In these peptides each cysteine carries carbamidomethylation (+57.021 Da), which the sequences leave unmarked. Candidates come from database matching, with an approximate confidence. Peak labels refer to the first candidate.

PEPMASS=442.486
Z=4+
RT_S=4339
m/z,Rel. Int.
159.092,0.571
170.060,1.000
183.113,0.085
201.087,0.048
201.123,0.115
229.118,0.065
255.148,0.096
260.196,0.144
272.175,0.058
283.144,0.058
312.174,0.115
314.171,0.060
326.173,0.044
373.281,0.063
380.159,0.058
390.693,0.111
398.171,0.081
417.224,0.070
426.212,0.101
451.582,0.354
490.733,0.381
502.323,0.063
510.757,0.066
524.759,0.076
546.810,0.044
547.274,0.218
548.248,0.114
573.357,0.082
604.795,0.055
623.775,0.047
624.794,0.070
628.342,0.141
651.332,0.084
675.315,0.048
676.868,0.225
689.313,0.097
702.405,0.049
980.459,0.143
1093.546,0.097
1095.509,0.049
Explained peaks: 159.092 -> imm(W), 260.196 -> y2+, 272.175 -> a2+, 314.171 -> internal AEL, 326.173 -> internal LDP, 373.281 -> y3+, 417.224 -> internal PYR, 451.582 -> y11+++, 502.323 -> y4+, 524.759 -> b8-NH3++, 546.810 -> y9++, 573.357 -> y5+, 624.794 -> b10-NH3++, 628.342 -> y10++, 651.332 -> internal PYRPH, 675.315 -> b5+, 676.868 -> y11++, 689.313 -> b11-NH3++, 702.405 -> y6+
Shortlist:
#1 WLDPYRPHEAELIK [0.99]
Modifications: none; Theoretical neutral mass: 1765.9152 Da; Bond coverage: 8 of 13; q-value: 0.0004; From protein: Isocitrate dehydrogenase [NADP] (icdA, Q1LGX5); Organism: Cupriavidus metallidurans

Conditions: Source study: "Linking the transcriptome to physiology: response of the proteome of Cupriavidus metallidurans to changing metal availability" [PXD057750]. The sample was sourced from Cupriavidus metallidurans CH34. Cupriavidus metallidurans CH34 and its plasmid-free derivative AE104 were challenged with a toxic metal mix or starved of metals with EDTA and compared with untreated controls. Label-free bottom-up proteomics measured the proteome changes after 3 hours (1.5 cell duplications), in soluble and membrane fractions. The protease used was trypsin. The instrument was Orbitrap Exploris 480, and the fragmentation method was HCD.